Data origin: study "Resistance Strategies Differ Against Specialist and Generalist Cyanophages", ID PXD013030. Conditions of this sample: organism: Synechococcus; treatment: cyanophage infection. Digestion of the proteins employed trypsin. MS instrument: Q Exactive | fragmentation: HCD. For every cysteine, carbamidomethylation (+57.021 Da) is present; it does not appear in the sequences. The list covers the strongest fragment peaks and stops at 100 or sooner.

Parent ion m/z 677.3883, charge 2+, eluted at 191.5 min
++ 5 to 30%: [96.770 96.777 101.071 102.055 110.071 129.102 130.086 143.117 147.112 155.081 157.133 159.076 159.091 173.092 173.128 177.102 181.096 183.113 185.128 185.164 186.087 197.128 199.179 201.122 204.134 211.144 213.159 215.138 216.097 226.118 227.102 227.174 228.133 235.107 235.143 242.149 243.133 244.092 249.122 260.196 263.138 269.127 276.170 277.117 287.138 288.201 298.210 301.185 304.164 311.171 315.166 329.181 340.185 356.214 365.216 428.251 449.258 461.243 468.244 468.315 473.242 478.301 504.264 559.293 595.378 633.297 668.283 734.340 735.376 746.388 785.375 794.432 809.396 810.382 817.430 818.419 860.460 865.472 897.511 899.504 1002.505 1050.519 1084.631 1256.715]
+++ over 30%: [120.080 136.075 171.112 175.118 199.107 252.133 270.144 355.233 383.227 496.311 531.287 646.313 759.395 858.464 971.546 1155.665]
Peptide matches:
1. PTALLVIDNELR | 0.99
Modifications: none
Intensity explained: 59%
Observed mass: 1352.762 Da
Residues the ladder does not order: N9-E10
Assignments:
- 175.118: y1
- 288.201: y2
- 531.287: y4
- 646.313: y5
- 759.395: y6
- 858.464: y7
- 971.546: y8
- 1084.631: y9
- 1155.665: y10
- 1256.715: y11
- 199.107: b2
- 270.144: b3
- 383.227: b4
- 496.311: b5
- 595.378: b6
- 181.096: b2-H2O
- 252.133: b3-H2O
- 365.216: b4-H2O
- 478.301: b5-H2O
- 171.112: a2
- 242.149: a3
- 355.233: a4
- 468.315: a5
- 155.081: TA-H2O internal
- 157.133: AL-CO internal
- 173.092: TA internal
- 185.128: AL internal
- 185.164: LV-CO internal
- 199.179: LL-CO internal
- 213.159: LV internal
- 215.138: EL-CO internal
- 216.097: NE-CO internal
- 227.174: LL internal
- 243.133: EL internal
- 244.092: NE internal
- 298.210: ALL internal
- 102.055: imm E